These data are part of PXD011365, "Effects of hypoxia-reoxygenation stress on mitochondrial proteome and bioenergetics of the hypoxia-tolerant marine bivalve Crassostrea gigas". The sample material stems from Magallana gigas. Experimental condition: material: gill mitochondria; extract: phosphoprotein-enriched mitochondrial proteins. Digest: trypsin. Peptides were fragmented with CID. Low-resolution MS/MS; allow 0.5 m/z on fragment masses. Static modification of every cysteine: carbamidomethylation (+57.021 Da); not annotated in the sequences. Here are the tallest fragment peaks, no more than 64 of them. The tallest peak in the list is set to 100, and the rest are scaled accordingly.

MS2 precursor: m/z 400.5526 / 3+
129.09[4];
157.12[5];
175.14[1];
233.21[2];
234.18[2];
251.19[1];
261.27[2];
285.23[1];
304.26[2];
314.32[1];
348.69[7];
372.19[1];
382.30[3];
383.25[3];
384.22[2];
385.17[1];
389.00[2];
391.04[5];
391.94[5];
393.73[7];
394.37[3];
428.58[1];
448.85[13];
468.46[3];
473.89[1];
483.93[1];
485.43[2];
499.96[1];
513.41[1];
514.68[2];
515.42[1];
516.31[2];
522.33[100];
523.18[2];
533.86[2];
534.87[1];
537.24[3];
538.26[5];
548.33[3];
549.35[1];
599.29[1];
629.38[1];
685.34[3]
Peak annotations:
157.12  b2
234.18  y2
304.26  b3
383.25  b4-H2O
448.85  y8^2+
522.33  y9^2+
What it could be:
1. GVFPVLHTDSK, near certain
Chemical formula: C55H86N14O16
Error: +1.1 ppm
Bond coverage: 3 of 10
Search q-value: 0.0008
Neutral mass: 1198.636 Da
Stretches of unproven order: G1-V2, P4-D9, S10-K11